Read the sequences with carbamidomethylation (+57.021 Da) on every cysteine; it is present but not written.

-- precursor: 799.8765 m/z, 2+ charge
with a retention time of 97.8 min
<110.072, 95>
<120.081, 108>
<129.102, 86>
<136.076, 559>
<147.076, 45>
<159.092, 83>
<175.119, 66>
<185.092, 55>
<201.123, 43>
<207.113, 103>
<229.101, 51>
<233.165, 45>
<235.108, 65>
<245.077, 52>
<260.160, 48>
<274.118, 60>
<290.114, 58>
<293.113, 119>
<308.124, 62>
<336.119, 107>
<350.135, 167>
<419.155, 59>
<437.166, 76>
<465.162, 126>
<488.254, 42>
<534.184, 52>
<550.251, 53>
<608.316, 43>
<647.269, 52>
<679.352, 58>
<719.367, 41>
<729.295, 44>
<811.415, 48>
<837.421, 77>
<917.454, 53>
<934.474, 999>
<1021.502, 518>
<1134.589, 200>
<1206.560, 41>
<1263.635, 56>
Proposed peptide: N(+0.98)GYELSPSAAANFTR
Assignment confidence: good
PTMs: deamidation on N1 | Calculated mass: 1597.7373 Da | Error: +0.7 ppm | Intensity explained: 75% | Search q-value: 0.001 | Observed mass: 1597.738 Da
Ions assigned: y1 = 175.119, y5 = 608.316, y6 = 679.352, y8 = 837.421, y9 = 934.474, y10 = 1021.502, y11 = 1134.589, y12 = 1263.635, b3 = 336.119, b4 = 465.162, y9-NH3 = 917.454, b6-H2O = 647.269, a3 = 308.124, a4 = 437.166, internal-SP = 185.092, internal-LS = 201.123, internal-YE = 293.113, internal-GYE = 350.135, F immonium = 120.081, Y immonium = 136.076

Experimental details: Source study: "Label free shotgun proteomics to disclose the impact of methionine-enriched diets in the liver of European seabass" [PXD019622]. This sample is of Dicentrarchus labrax origin. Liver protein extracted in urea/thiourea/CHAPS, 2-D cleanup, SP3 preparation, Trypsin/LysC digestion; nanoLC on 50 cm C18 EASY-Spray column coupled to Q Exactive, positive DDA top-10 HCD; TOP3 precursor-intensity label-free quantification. Recorded for this sample: material: liver; time: 85 days of feeding. Cleaved with trypsin. Instrument used: Q Exactive.